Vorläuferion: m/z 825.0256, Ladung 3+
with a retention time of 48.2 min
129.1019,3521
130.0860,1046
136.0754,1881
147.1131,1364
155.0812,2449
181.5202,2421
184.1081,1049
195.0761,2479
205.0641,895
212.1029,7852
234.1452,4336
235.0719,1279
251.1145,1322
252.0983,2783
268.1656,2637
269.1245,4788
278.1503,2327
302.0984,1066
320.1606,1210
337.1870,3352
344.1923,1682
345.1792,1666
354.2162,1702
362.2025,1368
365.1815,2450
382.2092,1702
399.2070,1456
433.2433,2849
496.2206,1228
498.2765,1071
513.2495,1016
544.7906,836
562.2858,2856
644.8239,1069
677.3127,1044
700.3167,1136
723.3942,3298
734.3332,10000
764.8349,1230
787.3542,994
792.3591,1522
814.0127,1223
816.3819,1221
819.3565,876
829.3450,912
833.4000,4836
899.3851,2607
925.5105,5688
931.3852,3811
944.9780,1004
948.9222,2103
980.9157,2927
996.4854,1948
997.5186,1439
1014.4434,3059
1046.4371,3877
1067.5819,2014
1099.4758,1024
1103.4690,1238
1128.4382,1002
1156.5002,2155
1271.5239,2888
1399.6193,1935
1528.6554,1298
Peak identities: 734.3332 y7, 212.1029 b2, 833.4000 y8, 269.1245 b3, 234.1452 y2, 1046.4371 y18 2+, 931.3852 y16 2+, 129.1019 y1-H2O, 1014.4434 y18-CH4SO 2+, 980.9157 y17 2+, 1271.5239 y11, 562.2858 y5, 433.2433 y4, 252.0983 b3-NH3, 268.1656 int(PGI), 899.3851 y16-CH4SO 2+, 195.0761 b2-NH3, 365.1815 b4-NH3, 155.0812 int(PG), 1156.5002 y10, 948.9222 y17-CH4SO 2+, 1399.6193 y12, 136.0754 imm(Y), 354.2162 a4, 382.2092 b4, 344.1923 y3-H2O, 345.1792 y3-NH3, 399.2070 int(PGIM), 362.2025 y3, 147.1131 y1, 251.1145 b3-H2O, 1528.6554 y13, 764.8349 y13 2+, 496.2206 b5-NH3, 816.3819 b8, 320.1606 int(YVG), 700.3167 y12 2+, 498.2765 int(PGIMV), 302.0984 int(GDE), 184.1081 a2, 130.0860 y1-NH3, 677.3127 y6, 513.2495 b5, 829.3450 y14 2+, 205.0641 int(GM[Oxidation]), 819.3565 parent-NH3 3+
Putative peptide: NPGIMVGM[Oxidation]EEKDC[Carbamidomethyl]YVGDEAQSK
Confidence: 0.99
Modifications: oxidation on M8 and carbamidomethylation on C13
Molecular formula: C101H161N27O39S3
Precursor error: -2.3 ppm
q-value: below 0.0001
Residues the ladder does not order: N1-P2, G7-M8, C13-Y14

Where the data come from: Sample organism: Toxoplasma gondii ME49. Conditions of this sample: strain: ME49; extract: in-gel tryptic digest. Protein digestion was performed with trypsin. Instrument: Orbitrap Eclipse.